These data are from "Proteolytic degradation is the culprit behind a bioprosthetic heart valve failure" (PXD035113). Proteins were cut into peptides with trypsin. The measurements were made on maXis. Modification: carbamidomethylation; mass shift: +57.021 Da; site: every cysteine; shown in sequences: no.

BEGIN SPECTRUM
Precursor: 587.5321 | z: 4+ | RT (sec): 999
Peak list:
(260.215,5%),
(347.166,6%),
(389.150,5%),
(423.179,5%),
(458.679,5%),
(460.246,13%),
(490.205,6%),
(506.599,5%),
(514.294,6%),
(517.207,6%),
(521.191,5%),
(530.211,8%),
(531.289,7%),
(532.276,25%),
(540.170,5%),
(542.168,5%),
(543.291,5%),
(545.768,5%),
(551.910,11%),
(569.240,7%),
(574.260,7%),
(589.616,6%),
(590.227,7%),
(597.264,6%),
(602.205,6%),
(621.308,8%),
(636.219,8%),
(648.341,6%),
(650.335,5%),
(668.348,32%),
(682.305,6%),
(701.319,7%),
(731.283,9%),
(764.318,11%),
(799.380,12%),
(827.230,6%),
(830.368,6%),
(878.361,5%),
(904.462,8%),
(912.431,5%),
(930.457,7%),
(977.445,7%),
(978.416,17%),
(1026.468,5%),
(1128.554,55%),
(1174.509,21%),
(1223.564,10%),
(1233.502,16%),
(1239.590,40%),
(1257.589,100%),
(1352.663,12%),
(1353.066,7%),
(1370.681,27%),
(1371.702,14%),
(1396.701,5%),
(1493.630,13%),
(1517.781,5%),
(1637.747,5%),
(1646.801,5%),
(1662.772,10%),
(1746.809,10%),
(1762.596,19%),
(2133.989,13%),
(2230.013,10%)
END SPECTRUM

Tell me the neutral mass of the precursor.
The calculation (m/z − 1.00728) × 4 returns 2346.099 Da.

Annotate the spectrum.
{"y3 +N(deam)GR": 347.166, "y4 +I": 460.246, "y5 +A": 531.289, "y6 +H": 668.348, "y7 +M": 799.380, "y10 +SNK": 1128.554, "y11 +E": 1257.589, "y12 +I": 1370.681, "y13 +F": 1517.781, "y13+++": 506.599, "y14 +E": 1646.801, "y18": 2133.989, "b6": 701.319, "b7 +E": 830.368, "y11-H2O": 1239.590, "y12-H2O": 1352.663, "y19-H2O": 2230.013, "internal DEEF": 521.191}

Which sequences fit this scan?
VNKDDEEFIESNKMHAIN(deam)GR
Estimated probability: 90%

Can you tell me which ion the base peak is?
m/z 1257.589: y11, the last 11 residues (ESNKMHAINGR), charge 1+.

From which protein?
Ceruloplasmin (CP, P00450), residues 945 to 964.

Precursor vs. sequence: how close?
The calculated value is m/z 587.5300, and the resulting error is +3.5 ppm.